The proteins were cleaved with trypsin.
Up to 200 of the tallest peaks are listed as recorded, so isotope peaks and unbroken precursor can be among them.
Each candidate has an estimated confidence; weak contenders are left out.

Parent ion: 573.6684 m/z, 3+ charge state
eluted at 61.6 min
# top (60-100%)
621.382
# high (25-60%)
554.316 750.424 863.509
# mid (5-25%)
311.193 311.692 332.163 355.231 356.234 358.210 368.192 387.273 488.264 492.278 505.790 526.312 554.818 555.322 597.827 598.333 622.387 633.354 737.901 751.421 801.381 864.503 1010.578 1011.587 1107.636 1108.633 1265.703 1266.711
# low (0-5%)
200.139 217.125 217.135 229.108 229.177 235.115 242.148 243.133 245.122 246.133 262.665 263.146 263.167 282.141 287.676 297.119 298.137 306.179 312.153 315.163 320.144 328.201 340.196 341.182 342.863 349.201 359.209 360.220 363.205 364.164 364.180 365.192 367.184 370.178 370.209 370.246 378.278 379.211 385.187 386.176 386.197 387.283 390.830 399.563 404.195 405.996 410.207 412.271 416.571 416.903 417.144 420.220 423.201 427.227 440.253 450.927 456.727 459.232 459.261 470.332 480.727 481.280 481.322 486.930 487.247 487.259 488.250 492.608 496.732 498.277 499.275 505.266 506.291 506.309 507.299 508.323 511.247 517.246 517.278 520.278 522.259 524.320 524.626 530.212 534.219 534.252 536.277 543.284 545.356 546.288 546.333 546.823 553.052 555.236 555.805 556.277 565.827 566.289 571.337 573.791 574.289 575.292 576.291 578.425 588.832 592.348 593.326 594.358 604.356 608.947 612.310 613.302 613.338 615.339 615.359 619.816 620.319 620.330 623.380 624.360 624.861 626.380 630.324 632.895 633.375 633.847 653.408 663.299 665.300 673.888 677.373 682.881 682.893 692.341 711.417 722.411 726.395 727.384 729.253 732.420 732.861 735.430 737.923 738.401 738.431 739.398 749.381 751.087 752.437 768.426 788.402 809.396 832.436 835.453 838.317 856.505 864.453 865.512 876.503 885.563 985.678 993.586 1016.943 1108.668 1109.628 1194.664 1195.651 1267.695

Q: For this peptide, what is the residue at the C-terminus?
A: R = arginine.

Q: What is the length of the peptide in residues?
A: 15 residues in total.

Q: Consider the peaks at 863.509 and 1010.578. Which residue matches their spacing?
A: The step is 147.069; phenylalanine (F) has residue mass 147.068 and matches it.

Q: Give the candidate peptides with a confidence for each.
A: LLQVASPFLEPHLVR
Estimated confidence: 99%

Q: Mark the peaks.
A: 242.148 (internal-LQ), 243.133 (internal-LE), 262.665 (y_4++), 311.193 (y_5++), 311.692 (y_5++ 13C), 355.231 (b_3), 358.210 (internal-PFL), 370.246 (y_3-NH3), 387.273 (y_3), 498.277 (y_13+++), 505.790 (y_8++), 506.291 (y_8++ 13C), 507.299 (y_4-NH3), 524.320 (y_4), 554.316 (y_9++), 554.818 (y_9++ 13C), 555.322 (y_9++ 13C2), 588.832 (y_10-H2O++), 594.358 (b_6-H2O), 597.827 (y_10++), 598.333 (y_10++ 13C), 604.356 (y_5-NH3), 621.382 (y_5), 622.387 (y_5 13C), 624.360 (y_11-H2O++), 624.861 (y_11-H2O++ 13C), 633.354 (y_11++), 673.888 (y_12-H2O++), 682.893 (y_12++), 732.420 (y_6-H2O), 737.901 (y_13-H2O++), 738.401 (y_13-H2O++ 13C), 750.424 (y_6), 751.421 (y_6 13C), 856.505 (b_8), 863.509 (y_7), 1010.578 (y_8), 1011.587 (y_8 13C), 1107.636 (y_9), 1108.633 (y_9 13C), 1109.628 (y_9 13C2), 1194.664 (y_10), 1195.651 (b_11), 1265.703 (y_11)